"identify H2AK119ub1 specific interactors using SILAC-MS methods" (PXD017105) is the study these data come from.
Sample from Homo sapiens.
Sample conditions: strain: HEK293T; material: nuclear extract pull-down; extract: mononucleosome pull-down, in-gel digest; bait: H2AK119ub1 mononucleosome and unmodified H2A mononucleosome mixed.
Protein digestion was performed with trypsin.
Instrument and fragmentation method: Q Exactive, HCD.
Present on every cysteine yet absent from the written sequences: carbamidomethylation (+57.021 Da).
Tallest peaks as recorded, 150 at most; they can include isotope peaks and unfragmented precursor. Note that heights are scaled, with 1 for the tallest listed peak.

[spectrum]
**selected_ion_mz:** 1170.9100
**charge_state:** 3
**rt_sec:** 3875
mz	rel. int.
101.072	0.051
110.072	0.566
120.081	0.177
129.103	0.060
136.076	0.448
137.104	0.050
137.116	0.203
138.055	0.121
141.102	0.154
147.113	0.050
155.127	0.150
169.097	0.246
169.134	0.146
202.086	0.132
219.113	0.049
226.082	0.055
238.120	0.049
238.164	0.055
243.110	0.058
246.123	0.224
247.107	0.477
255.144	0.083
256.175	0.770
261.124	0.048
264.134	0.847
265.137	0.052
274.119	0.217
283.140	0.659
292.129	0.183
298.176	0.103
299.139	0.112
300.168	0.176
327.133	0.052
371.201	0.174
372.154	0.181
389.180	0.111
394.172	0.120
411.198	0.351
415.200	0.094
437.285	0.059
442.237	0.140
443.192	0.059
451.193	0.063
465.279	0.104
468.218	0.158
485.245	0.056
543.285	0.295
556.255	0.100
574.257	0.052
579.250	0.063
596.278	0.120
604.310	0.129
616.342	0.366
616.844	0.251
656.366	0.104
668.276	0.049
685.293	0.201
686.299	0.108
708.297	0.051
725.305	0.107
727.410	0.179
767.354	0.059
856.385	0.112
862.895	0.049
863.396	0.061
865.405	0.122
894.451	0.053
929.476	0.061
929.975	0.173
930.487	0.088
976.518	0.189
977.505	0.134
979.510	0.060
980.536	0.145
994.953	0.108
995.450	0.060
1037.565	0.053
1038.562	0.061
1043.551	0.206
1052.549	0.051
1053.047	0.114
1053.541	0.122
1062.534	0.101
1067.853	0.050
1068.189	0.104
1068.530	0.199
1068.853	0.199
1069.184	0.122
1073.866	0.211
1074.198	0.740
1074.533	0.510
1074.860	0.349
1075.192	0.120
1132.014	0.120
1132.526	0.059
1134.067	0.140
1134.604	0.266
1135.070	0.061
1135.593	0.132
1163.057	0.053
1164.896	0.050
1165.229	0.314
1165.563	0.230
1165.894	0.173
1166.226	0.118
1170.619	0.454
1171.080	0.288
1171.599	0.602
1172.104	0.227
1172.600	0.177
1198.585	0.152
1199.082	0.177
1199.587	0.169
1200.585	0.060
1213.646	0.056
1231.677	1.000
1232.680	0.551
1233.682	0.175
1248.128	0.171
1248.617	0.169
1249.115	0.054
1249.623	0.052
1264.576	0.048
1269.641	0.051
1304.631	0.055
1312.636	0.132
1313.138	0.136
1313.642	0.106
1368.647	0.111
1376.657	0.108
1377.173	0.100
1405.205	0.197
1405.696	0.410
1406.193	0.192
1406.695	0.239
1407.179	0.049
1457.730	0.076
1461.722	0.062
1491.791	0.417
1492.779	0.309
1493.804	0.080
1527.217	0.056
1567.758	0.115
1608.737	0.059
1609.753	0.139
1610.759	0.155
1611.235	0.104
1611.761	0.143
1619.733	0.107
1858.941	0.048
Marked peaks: 155.127 is y1 +K[Label:13C(6)15N(2)], 256.175 is y2 +T, 371.201 is y3 +D, 442.237 is y4 +A, 543.285 is y5 +T, 656.366 is y6 +L, 727.410 is y7 +A, 980.536 is y10 +PGV, 1037.565 is y11 +G, 1134.604 is y12 +P, 1231.677 is y13 +P, 616.342 is y13^2, 1491.791 is y15 +PY, 929.476 is y19^2, 1052.549 is y21^2 +FV, 1134.067 is y22^2 +Y, 1198.585 is y23^2 +E, 1248.128 is y24^2 +V, 1312.636 is y25^2 +E, 1376.657 is y26^2 +Q, 1405.205 is y27^2 +G, 1073.866 is y31^3, 292.129 is b2 +QY, 389.180 is b3 +P, 574.257 is b5 +AN, 137.116 is y1-H2O, 238.164 is y2-H2O, 1213.646 is y13-H2O, 1043.551 is y21-H2O^2, 274.119 is b2-H2O, 372.154 is b3-NH3, 443.192 is b4-NH3, 556.255 is b5-H2O, 685.293 is b6-NH3, 1132.014 is b20-NH3^2, 1619.733 is b31-NH3^2, 101.072 is a1, 264.134 is a2, 1164.896 is parent-H2O^3, 1165.229 is parent-NH3^3, 141.102 is PA-CO internal, 169.097 is PA internal, 243.110 is NQ internal, 261.124 is YP internal, 283.140 is PAN internal, 411.198 is PANQ internal, 468.218 is PANQG internal, 596.278 is PANQGQ internal, 110.072 is immonium H, 120.081 is immonium F, 136.076 is immonium Y, 265.137 is a2 13C, 616.844 is y13^2 13C, 686.299 is b6-NH3 13C, 1038.562 is y11 13C, 1053.047 is y21^2 13C, 1053.541 is y21^2 13C2, 1074.198 is y31^3 13C, 1074.533 is y31^3 13C2, 1074.860 is y31^3 13C3, 1165.563 is parent-NH3^3 13C, 1165.894 is parent-NH3^3 13C2, 1166.226 is parent-NH3^3 13C3, 1199.082 is y23^2 13C, 1199.587 is y23^2 13C2, 1232.680 is y13 13C, 1233.682 is y13 13C2, 1313.138 is y25^2 13C, 1313.642 is y25^2 13C2, 1405.696 is y27^2 13C, 1406.193 is y27^2 13C2, 1406.695 is y27^2 13C3
Candidate peptides:
1) QYPANQGQEVEYFVAGTHPYPPGPGVALTADTK[Label:13C(6)15N(2)] | almost certain
PTMs: a heavy SILAC label on K33; Elemental formula: C153[13C]6H232N38[15N]2O50; Precursor mass error: +2.8 ppm; Cleavages seen: 23 of 32; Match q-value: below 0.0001; Protein's organism: Homo sapiens; Order not shown by the fragments: Q1-Y2, A4-N5, F13-V14, A15-H18, P19-Y20, P24-V26